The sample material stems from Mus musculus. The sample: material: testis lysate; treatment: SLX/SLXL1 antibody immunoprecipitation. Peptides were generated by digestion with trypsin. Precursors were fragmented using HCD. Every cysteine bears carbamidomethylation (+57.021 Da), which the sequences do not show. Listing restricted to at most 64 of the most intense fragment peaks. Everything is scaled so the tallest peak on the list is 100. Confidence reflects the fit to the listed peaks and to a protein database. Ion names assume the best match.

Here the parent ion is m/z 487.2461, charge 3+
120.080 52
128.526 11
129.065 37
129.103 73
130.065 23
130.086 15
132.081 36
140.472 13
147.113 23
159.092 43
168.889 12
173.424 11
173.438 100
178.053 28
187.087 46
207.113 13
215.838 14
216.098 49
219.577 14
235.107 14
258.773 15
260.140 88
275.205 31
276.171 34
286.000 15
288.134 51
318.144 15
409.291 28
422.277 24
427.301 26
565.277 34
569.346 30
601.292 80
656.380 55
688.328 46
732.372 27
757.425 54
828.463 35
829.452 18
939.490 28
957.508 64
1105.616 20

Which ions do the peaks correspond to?
147.113  y1 +K
275.205  y2 +K
422.277  y3 +F
569.346  y4 +F
656.380  y5 +S
757.425  y6 +T
828.463  y7 +A
957.508  y8 +E
288.134  b2 +TW
129.103  y1-18
130.086  y1-17
939.490  y8-18
260.140  a2
207.113  int SF-28
216.098  int SQ
235.107  int SF
276.171  int FK
120.080  immonium F
159.092  immonium W

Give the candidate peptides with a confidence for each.
- TWSQEATSFFKK	99%